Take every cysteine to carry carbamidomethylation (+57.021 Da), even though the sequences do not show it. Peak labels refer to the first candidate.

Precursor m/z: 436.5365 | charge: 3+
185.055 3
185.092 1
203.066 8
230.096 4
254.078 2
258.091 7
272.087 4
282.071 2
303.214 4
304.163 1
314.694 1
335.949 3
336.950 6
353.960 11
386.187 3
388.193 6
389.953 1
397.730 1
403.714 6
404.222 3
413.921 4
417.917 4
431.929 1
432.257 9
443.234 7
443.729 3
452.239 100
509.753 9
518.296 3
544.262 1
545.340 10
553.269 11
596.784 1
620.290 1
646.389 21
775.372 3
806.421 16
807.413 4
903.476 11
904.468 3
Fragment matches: y7(2+) 452.239, y5 646.389, y6 806.421, y7 903.476, y9(2+) 553.269, y4 545.340, y8(2+) 509.753, y3 432.257, b2 203.066, internal-PC 258.091, y7-18(2+) 443.234, y6(2+) 403.714, internal-PC-28 230.096, y2 303.214, b3-18 272.087, y7-17(2+) 443.729, b2-18 185.055, y10(2+) 596.784, y9-18(2+) 544.262, y5-18(2+) 314.694
Peptide: DSSDPCTIERK (0.99)
Modifications: only the fixed ones | Formula: C51H86N16O22S | Protein's organism: Homo sapiens | Order not fixed by the main ion series: R10-K11

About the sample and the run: Taxonomy: Homo sapiens. Conditions of this sample: run type: fraction series; material: cell lysate tryptic digest; method: 2D SCX-RP UHPLC-MS/MS, long gradients; fraction: SCX 20 mM salt step. The enzyme used for digestion was trypsin. Method used for fragmentation: HCD.